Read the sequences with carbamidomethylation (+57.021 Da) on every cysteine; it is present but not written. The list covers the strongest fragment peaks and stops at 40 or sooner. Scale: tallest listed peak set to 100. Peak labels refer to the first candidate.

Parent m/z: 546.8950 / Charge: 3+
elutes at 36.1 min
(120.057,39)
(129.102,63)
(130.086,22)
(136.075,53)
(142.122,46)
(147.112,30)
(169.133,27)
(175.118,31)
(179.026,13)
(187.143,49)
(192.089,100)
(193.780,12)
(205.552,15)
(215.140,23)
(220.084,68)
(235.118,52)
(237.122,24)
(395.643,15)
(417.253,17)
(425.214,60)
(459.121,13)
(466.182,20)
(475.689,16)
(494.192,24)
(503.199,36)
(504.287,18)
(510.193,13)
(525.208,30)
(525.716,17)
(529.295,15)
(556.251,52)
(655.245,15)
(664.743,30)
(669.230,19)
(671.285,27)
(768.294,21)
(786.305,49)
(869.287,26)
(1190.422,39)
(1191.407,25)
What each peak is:
y1 175.118
y3 425.214
y4 556.251
y5 671.285
y6 786.305
y10 1190.422
b2 215.140
y6-H2O 768.294
y11-H2O++ 655.245
b9-H2O++ 475.689
a2 187.143
Imm-Y 136.075
Top candidate: LTPHSSDDDDMSYR
Conf.: 0.99
Also possible: none close
Modified residues: none
Chemical formula: C66H99N19O28S
Monoisotopic mass: 1637.6628 Da
Precursor error: +0.2 ppm
Intensity explained: 34%
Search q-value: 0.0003
Precursor neutral mass: 1637.663 Da
Order taken from the database: L1-T2, P3-H4, S5-D8, S12-Y13

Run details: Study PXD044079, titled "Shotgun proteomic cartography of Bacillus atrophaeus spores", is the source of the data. The material is from Bacillus atrophaeus ATCC 9372. The sample: strain: ATCC 9372; material: spores; extract: SDS-PAGE single band, trypsin digest. Digest: trypsin. The data come from Q Exactive HF.